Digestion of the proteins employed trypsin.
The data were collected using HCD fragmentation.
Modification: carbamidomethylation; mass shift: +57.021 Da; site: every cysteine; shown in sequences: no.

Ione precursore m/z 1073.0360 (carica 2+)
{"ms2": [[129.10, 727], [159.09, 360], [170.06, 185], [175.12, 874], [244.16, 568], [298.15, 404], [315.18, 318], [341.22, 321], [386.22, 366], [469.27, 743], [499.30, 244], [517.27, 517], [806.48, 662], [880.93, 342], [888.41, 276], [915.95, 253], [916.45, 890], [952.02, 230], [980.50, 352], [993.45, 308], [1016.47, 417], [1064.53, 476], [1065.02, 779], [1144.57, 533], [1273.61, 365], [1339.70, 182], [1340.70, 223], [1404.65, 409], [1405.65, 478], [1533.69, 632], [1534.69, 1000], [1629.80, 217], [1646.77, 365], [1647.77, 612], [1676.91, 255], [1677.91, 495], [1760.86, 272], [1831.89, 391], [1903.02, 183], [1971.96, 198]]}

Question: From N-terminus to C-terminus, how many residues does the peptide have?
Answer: The peptide is 17 residues long.

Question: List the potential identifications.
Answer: WKALIEMEKQQQDQVDR
P(correct): 99%

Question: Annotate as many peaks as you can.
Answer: y12 isotope at 1534.69; y1 at 175.12; y12 at 1533.69; y13 isotope at 1647.77; y9 at 1144.57; y4 at 517.27; y11 isotope at 1405.65; y8 at 1016.47; y11 at 1404.65; b2-NH3 at 298.15; b3 at 386.22; y10 at 1273.61; y13 at 1646.77; imm. W at 159.09; b2 at 315.18; y7 at 888.41; y15++ at 915.95; b4 at 499.30

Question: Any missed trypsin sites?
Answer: Missed sites: 2, after K2 and K9.

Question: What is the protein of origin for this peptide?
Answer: Non-POU domain-containing octamer-binding protein (NONO, Q15233), residues 271 to 287.